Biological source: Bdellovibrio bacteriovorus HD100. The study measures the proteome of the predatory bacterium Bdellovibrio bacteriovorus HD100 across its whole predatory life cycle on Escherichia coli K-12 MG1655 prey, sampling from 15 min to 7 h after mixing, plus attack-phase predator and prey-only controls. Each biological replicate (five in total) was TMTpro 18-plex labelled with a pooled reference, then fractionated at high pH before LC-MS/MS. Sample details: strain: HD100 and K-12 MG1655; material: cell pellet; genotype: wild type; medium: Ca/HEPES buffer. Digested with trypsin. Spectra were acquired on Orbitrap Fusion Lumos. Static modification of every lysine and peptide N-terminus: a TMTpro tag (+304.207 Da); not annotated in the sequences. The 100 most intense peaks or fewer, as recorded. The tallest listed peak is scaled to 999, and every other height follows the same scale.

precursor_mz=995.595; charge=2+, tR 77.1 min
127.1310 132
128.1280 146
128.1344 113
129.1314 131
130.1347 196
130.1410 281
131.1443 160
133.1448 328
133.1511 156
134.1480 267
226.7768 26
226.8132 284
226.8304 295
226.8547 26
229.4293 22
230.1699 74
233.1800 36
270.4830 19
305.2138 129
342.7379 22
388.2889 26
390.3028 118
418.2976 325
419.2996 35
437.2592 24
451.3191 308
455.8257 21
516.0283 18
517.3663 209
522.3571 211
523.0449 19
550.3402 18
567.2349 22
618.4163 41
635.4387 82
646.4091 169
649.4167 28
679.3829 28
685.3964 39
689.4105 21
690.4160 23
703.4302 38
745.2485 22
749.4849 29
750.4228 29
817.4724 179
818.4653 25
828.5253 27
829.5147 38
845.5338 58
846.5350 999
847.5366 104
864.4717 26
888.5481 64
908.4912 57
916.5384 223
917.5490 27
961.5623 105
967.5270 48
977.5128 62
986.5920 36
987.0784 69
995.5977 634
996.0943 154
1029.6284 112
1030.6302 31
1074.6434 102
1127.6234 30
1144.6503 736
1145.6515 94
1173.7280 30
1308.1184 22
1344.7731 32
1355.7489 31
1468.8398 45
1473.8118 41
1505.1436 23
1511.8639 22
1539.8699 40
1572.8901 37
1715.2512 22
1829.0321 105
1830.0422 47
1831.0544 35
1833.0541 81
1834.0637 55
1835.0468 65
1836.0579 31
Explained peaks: 451.3191 -> y1 +K; 522.3571 -> y2 +A; 635.4387 -> y3 +L; 749.4849 -> y4 +N; 846.5350 -> y5 +P; 961.5623 -> y6 +D; 1074.6434 -> y7 +L; 1344.7731 -> y10 +GNV; 1473.8118 -> y11 +E; 1572.8901 -> y12 +V; 418.2976 -> b1 +L; 517.3663 -> b2 +V; 646.4091 -> b3 +E; 703.4302 -> b4 +G; 817.4724 -> b5 +N; 916.5384 -> b6 +V; 1029.6284 -> b7 +L; 1144.6503 -> b8 +D; 1355.7489 -> b10 +PN; 1468.8398 -> b11 +L; 1539.8699 -> b12 +A; 829.5147 -> y5-17; 1127.6234 -> b8-17; 390.3028 -> a1; 618.4163 -> a3; 888.5481 -> a6; 1511.8639 -> a12; 986.5920 -> precursor-18^2; 987.0784 -> precursor-17^2; 995.5977 -> precursor^2; 305.2138 -> intact tag; 127.1310 -> reporter ion; 128.1280 -> reporter ion; 128.1344 -> reporter ion; 129.1314 -> reporter ion; 130.1347 -> reporter ion; 130.1410 -> reporter ion; 131.1443 -> reporter ion; 133.1448 -> reporter ion; 133.1511 -> reporter ion; 134.1480 -> reporter ion; 419.2996 -> b1+i; 847.5366 -> y5+i; 917.5490 -> b6+i; 996.0943 -> precursor^2+i; 1030.6302 -> b7+i; 1145.6515 -> b8+i
Proposed peptide: LVEGNVLDPNLAK
Chance of being right: 0.99
Modified residues: only the fixed ones
Cleavages seen: 12 of 12
Protein's organism: Bdellovibrio bacteriovorus
Measured neutral mass: 1989.175 Da